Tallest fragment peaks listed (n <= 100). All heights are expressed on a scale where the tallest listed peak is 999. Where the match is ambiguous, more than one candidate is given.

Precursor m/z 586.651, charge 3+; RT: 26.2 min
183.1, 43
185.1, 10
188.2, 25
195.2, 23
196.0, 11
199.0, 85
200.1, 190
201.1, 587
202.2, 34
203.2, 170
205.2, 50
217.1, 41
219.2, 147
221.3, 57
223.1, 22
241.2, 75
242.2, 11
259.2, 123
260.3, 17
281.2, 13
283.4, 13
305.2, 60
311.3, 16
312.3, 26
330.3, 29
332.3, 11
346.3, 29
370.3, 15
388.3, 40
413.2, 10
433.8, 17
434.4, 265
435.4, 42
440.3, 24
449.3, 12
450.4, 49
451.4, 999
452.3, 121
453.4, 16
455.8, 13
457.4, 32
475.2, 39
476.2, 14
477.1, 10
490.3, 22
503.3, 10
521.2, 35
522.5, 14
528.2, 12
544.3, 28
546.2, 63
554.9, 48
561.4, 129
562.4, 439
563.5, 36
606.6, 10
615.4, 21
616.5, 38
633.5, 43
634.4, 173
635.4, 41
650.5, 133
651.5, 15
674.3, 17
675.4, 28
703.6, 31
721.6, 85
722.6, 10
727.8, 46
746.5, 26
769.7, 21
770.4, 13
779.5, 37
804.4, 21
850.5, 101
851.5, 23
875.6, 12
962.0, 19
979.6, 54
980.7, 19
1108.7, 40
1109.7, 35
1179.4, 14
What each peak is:
451.4 y1+
650.5 y3+
779.5 y4+
521.2 b2+
634.4 b3+
721.6 b4+
850.5 b5+
979.6 b6+
1108.7 b7+
561.4 y2-H2O+
633.5 y3-NH3+
616.5 b3-H2O+
434.4 b1+ or y1-NH3+
562.4 y2-NH3+ or y7++
452.3 y1+ 13C
635.4 b3+ 13C
651.5 y3+ 13C
722.6 b4+ 13C
851.5 b5+ 13C
980.7 b6+ 13C
1109.7 b7+ 13C
Plausible peptides:
1. [iTRAQ8plex]-ESLSEEEAQK[iTRAQ8plex]	0.99
Theoretical neutral mass: 1756.9304 Da
Matched intensity: 51%
Residues the ladder does not order: E1-S2, A8-Q9

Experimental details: Source organism: Rattus rattus. Sample details: material: INS-1E insulinoma cells; strain: INS-1E. The digestion used trypsin. The peptide ions were fragmented by CID; the mass spectrometer was LTQ Orbitrap Velos. MS2 resolution: low (0.5 m/z tolerance).